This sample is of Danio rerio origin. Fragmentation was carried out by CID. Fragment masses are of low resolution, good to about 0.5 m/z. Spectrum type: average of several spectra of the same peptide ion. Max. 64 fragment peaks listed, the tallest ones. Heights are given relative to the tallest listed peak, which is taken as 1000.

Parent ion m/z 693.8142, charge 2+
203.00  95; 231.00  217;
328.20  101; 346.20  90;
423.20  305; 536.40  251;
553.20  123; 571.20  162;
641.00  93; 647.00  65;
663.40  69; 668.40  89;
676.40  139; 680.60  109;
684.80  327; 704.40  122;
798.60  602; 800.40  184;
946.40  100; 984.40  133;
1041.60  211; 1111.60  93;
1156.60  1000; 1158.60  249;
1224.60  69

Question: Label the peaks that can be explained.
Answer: 423.20 y3 +FEK, 536.40 y4 +L, 798.60 y6 +DF, 984.40 y7 +W, 1041.60 y8 +G, 1156.60 y9 +D, 231.00 b2 +TE, 346.20 b3 +D, 704.40 b6 +GWD, 1111.60 b9 +FLF, 328.20 b3-H2O, 571.20 b5-H2O, 946.40 b8-H2O, 203.00 a2, 676.40 a6, 684.80 p-H2O++

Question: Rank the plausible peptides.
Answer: TEDGWDFLFEK (0.99)

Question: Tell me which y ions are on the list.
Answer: y3, y4, y6, y7, y8 and y9.

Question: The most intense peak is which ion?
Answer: The annotation at m/z 1156.60 is y9, which stands for the last 9 residues (DGWDFLFEK), charge 1+.

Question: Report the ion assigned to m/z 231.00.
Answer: The peak at m/z 231.00 is assigned to b2, which represents the first 2 residues (TE), charge 1+.

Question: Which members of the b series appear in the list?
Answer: b2, b3, b6 and b9.